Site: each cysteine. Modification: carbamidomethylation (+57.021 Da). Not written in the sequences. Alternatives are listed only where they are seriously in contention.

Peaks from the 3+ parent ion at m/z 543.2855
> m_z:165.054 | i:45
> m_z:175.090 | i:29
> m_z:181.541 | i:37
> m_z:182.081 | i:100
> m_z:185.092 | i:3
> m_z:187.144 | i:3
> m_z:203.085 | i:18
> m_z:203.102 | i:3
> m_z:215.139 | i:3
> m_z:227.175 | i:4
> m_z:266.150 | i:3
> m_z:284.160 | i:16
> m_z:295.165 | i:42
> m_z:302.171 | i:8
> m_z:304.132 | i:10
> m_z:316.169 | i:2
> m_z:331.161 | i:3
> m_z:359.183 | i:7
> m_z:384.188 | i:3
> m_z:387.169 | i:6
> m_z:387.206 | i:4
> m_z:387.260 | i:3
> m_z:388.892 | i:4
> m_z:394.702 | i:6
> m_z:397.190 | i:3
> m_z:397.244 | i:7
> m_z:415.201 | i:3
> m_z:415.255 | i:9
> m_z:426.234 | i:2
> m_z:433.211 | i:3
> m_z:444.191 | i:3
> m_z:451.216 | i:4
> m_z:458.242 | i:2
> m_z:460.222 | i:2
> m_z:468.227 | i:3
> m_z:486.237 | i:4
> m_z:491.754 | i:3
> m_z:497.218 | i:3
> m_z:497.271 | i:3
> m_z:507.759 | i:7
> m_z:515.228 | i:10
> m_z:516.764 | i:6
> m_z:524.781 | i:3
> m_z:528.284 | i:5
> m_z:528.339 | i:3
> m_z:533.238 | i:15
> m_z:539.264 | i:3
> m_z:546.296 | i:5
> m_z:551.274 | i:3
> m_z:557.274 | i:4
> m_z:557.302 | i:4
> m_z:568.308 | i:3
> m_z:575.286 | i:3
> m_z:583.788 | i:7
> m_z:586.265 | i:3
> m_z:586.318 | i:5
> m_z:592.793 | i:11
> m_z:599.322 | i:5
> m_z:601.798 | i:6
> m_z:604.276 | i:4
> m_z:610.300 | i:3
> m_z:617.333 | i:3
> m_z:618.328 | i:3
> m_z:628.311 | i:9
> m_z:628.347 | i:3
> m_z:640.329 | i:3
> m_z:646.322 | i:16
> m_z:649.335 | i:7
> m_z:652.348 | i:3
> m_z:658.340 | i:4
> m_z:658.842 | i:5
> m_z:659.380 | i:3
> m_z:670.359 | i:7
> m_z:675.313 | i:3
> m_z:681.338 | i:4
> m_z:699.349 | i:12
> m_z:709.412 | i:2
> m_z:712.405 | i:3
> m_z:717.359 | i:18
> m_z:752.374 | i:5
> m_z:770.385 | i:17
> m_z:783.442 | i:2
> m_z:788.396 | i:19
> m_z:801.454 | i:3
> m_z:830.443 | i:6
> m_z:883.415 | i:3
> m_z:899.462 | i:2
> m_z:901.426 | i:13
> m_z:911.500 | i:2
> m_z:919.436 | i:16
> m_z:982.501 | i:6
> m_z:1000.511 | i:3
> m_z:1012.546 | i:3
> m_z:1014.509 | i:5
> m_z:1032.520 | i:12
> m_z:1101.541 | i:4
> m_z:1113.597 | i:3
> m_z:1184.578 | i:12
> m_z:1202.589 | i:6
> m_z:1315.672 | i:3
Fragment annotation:
175.090  a2
182.081  y1
185.092  int(TT-H2O)
187.144  int(TI-CO)
203.085  b2
203.102  int(TT)
215.139  int(TI)
227.175  int(IL)
284.160  int(LST-H2O)
295.165  y2
302.171  int(LST)
304.132  b3
316.169  int(AML)
331.161  int(TTGA)
387.169  b4-H2O
387.206  int(IAAM)
415.255  int(LSTI)
433.211  int(MLST)
444.191  b5-H2O
515.228  b6-H2O
533.238  b6
618.328  a7
628.311  b7-H2O
646.322  b7
699.349  b8-H2O
709.412  y6
717.359  b8
770.385  b9-H2O
788.396  b9
901.426  b10-H2O
919.436  b10
1014.509  b11-H2O
1032.520  b11
1101.541  b12-H2O
1202.589  b13-H2O
1315.672  b14-H2O
Sequence: AMTTGAIAAMLSTILY
Certainty: 99%
Other candidates: none
PTMs: none | Molecular formula: C72H122N16O22S2 | Bond coverage: 10 of 15 | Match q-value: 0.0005 | Protein: Proteasome subunit beta type-1 (PSMB1, P20618) | Taxon: Homo sapiens | Cleavage: one end was not made by the enzyme

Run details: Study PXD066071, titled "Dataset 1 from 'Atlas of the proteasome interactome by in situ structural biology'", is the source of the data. Species: Homo sapiens. In situ photo-crosslinking (SDA, UV) of HCT116 cells with a tagged proteasome subunit, followed by pull-down and crosslinking mass spectrometry to map proteasome interactions. These runs are size-exclusion fractions of enriched crosslinked peptides from the 26S proteasome, measured with a BoxCar method. Recorded for this sample: treatment: in situ SDA crosslinking with UV; fraction: SEC fraction 6. Peptides were produced with trypsin as the protease. Spectrometer: Orbitrap Eclipse.